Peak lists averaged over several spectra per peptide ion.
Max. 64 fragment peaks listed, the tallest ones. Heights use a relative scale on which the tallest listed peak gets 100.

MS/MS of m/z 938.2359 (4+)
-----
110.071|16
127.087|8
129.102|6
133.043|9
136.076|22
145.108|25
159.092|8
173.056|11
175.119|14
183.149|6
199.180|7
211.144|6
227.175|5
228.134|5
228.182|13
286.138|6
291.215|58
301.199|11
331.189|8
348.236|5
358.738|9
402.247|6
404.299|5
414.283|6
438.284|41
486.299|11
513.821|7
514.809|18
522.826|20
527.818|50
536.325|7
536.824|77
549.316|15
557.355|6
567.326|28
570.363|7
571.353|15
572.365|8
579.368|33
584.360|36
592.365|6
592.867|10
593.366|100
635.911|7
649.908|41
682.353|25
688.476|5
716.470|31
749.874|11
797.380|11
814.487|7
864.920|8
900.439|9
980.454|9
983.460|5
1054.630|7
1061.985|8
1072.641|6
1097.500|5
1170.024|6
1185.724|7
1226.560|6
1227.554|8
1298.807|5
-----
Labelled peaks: 133.043 immonium C(cam), 136.076 immonium Y, 145.108 cleaved tag, 159.092 immonium W, 199.180 LL-CO internal, 227.175 LL internal, 291.215 y1, 331.189 b1, 358.738 b3 2+, 402.247 EK(itraq4) internal, 438.284 y2, 486.299 b6 2+, 527.818 b7-H2O 2+, 536.824 b7 2+, 549.316 y3-H2O, 567.326 y3, 584.360 b8-H2O 2+, 593.366 b8 2+, 649.908 b9 2+, 682.353 y4, 688.476 a3, 716.470 b3, 749.874 y9 2+, 797.380 y5, 814.487 b12 2+, 864.920 y11 2+, 900.439 y12 2+, 980.454 y13 2+, 983.460 y6, 1054.630 b7-H2O, 1061.985 y14 2+, 1072.641 b7, 1097.500 y7, 1170.024 y16 2+, 1185.724 b8, 1298.807 b9
Match: (itraq4)-WLK(itraq4)PTGTLLITDYC(cam)ATEK(itraq4)ENWDDEFK(itraq4)
Certainty: 99%
Alternative assignments: nothing close
Modified residues: an iTRAQ 4-plex tag on the N-terminus, an iTRAQ 4-plex tag on K3, carbamidomethylation on C14, an iTRAQ 4-plex tag on K18 and an iTRAQ 4-plex tag on K26
Elemental formula: C160[13C]12H261N37[15N]4O50S
Matched intensity: 72%
Organism: Plasmodium falciparum
Residues the ladder does not order: L2-K3, P4-G6, T11-D12, T16-E17, K18-E19

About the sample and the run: The origin of the sample is Plasmodium falciparum. Fragmentation was carried out by HCD.